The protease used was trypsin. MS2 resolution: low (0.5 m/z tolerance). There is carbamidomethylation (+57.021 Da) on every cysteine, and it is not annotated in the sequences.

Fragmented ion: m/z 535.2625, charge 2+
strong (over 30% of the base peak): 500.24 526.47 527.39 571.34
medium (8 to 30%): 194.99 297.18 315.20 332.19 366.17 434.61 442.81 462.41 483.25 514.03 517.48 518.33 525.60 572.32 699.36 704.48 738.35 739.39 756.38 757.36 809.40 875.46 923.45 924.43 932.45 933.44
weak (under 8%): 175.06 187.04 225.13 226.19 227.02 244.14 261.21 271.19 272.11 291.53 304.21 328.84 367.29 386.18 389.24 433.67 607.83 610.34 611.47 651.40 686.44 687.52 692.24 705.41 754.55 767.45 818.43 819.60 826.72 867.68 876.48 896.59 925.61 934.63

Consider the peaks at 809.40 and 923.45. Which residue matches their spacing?
The gap is 114.05, which matches asparagine (N), residue mass 114.04.

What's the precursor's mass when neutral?
From (m/z − 1.00728) × 2 we get 1068.510 Da.

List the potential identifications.
HGGNPFQANK [99%]

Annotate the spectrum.
194.99 b2; 244.14 y2-NH3; 261.21 y2; 304.21 y5++; 315.20 y3-NH3; 332.19 y3; 366.17 b4; 367.29 b4 isotope; 462.41 b9++; 526.47 parent-H2O++; 610.34 b6; 611.47 b6 isotope; 704.48 y6; 705.41 y6 isotope; 738.35 b7; 739.39 b7 isotope; 809.40 b8; 818.43 y7; 875.46 y8; 876.48 y8 isotope; 923.45 b9; 932.45 y9; 933.44 y9 isotope

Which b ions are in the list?
b2, b4, b6, b7, b8 and b9.

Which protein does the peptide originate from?
Ankyrin repeat domain-containing protein 12 (ANKRD12, Q6UB98), residues 273 to 282.

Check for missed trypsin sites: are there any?
Zero.